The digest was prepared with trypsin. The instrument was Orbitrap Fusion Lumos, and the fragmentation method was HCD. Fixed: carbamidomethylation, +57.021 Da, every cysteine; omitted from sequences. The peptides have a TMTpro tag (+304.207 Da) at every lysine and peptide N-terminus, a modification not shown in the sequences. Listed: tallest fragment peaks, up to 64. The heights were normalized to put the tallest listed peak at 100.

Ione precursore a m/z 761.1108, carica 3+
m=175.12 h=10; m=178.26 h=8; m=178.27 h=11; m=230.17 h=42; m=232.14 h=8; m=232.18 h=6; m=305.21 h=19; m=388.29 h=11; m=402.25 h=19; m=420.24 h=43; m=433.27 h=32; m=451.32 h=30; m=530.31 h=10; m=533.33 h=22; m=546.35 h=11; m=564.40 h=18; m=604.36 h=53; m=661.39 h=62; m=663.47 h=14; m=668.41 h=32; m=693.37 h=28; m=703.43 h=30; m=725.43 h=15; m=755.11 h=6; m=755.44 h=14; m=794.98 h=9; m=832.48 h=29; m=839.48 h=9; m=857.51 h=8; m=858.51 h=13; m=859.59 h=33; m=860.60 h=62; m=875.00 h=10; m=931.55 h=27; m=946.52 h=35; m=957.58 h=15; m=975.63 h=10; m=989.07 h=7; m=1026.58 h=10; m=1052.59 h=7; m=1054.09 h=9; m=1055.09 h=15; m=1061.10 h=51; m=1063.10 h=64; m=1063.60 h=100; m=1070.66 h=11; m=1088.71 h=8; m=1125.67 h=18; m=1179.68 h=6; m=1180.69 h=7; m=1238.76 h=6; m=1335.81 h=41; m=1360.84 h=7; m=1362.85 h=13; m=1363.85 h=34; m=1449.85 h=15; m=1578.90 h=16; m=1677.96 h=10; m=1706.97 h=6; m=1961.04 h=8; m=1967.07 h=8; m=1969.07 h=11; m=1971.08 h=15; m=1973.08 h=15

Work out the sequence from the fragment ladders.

The precursor ion (m/z 761.1108, charge 3+) has a neutral mass of 2280.311 Da.

y ladder, starting at 19.018 for water plus a proton, read from the C-terminus:
y1 175.12: +156.10 = R
y2 232.14: +57.02 = G
y4 402.25: +170.11 = perhaps A + V, or G + L/I (order unknown)
y5 530.31: +128.06 = Q
y6 693.37: +163.06 = Y
y7 1125.67: +432.30 = K(+304.21)
y8 1238.76: +113.09 = L/I
y9 1335.81: +97.05 = P
y10 1449.85: +114.04 = N
y11 1578.90: +129.05 = E
y12 1677.96: +99.06 = V
Intact peptide (MH+) less the final y ion: 603.36 = perhaps L/I + W, after taking off the terminal +304.21 (order unknown)

From the N-terminus, the b series, with one proton (1.007) as its origin:
b1 420.24: +419.23 = D with the terminal +304.21
b2 533.33: +113.09 = L/I
b3 604.36: +71.03 = A
b4 703.43: +99.07 = V
b5 832.48: +129.05 = E
b6 946.52: +114.04 = N

Result: DLAVENPLKYQ[170.11]GR, incomplete where a mass is shown. Read L as L or I.

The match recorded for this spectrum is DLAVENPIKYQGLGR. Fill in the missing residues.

GL weighs 170.106, for the gap of 170.11.
Whole peptide: calculated 2280.309 Da, measured 2280.311.

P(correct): 99%
Explained peaks:
y(1)+ +R	175.12
y(2)+ +G	232.14
y(4)+ +GL	402.25
y(5)+ +Q	530.31
y(6)+ +Y	693.37
y(7)+ +K	1125.67
y(8)+ +I	1238.76
y(9)+ +P	1335.81
y(9)++	668.41
y(10)+ +N	1449.85
y(10)++	725.43
y(11)+ +E	1578.90
y(12)+ +V	1677.96
y(12)++	839.48
y(13)++ +A	875.00
y(14)++ +L	931.55
b(1)+ +D	420.24
b(2)+ +L	533.33
b(3)+ +A	604.36
b(4)+ +V	703.43
b(5)+ +E	832.48
b(6)+ +N	946.52
b(9)++ +PIK	794.98
p-H2O+++	755.11
p-NH3+++	755.44
tag ion	305.21
Likely co-fragmented peptide: QIDPVVLK [z=2] - y(1)+ 451.32, b(2)+ 546.35, y(2)+ 564.40, b(3)+ 661.39, y(3)+ 663.47, b(5)+ 857.51, y(5)+ 859.59